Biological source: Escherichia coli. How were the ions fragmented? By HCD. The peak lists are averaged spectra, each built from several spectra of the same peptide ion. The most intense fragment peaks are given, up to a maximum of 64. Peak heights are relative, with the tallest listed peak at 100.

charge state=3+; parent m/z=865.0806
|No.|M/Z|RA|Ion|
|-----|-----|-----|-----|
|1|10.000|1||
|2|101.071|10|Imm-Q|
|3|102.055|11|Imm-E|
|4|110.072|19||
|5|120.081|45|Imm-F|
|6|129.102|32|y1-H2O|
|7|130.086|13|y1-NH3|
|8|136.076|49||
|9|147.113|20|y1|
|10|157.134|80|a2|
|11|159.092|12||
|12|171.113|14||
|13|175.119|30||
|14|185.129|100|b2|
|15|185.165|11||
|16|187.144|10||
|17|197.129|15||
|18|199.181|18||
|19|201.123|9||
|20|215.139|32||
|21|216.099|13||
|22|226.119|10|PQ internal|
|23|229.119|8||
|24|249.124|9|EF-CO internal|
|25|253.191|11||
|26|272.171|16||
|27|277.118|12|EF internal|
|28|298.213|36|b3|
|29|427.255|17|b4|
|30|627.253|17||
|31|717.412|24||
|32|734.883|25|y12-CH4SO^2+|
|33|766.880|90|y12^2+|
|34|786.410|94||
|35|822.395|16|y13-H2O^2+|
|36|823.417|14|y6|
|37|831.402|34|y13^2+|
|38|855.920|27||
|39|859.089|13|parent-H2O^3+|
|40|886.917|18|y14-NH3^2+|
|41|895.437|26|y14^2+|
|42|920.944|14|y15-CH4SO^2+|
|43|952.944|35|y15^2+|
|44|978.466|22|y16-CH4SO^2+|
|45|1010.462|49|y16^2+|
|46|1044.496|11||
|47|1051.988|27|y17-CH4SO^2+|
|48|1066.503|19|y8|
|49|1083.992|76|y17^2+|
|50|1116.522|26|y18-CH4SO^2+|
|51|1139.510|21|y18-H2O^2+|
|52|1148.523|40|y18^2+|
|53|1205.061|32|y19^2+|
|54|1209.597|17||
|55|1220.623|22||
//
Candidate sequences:
- ALLEFDDQEPQLQNEIREM(ox)MK, 50%
- ALLEFDDQEPQLQNEIREMM(ox)K, 45%
The doubt is over which residue is modified.